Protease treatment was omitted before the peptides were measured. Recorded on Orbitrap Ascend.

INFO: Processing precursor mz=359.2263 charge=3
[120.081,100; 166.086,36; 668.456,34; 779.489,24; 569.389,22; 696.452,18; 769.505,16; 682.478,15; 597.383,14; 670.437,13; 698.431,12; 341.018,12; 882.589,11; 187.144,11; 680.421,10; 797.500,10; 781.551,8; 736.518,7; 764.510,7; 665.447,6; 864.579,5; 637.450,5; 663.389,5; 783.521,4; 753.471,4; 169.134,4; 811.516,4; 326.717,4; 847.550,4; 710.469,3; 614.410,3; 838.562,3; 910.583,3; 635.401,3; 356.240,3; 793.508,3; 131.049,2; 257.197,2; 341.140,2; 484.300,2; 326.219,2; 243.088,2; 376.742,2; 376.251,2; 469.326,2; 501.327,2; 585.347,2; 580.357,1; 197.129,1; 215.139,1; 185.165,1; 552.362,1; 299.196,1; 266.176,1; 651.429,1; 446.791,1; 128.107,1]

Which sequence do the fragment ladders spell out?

The neutral mass is 1074.657 Da for the 3+ precursor at m/z 359.2263.

b fragments, read from the N-terminus, starting with one proton (1.007):
b? 356.240: +355.233 = a stretch of undetermined residues
b? 484.300: +128.060 = Q
b? 597.383: +113.083 = L/I
b? 696.452: +99.069 = V
b? 797.500: +101.048 = T
b? 910.583: +113.083 = L/I
MH+ less water exceeds the last b ion by 147.07, corresponding to F

These steps get as far as {355.233}QLVTLF, leaving the gaps open. L is written for L/I.

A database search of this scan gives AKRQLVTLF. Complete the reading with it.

355.233: AKR, 355.233 by calculation
Whole peptide: calculated 1074.655 Da, measured 1074.657.

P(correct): 99%
Peak identities:
imm(F) 120.081
y_1 166.086
int. TL-CO 187.144
int. TL-H2O 197.129
int. TL 215.139
b_5++ 299.196
b_3 356.240
b_8-H2O++ 446.791
b_4 484.300
a_5 569.389
b_5-NH3 580.357
b_5 597.383
a_6 668.456
b_6 696.452
a_7 769.505
b_7-H2O 779.489
b_7 797.500
a_8 882.589
b_8 910.583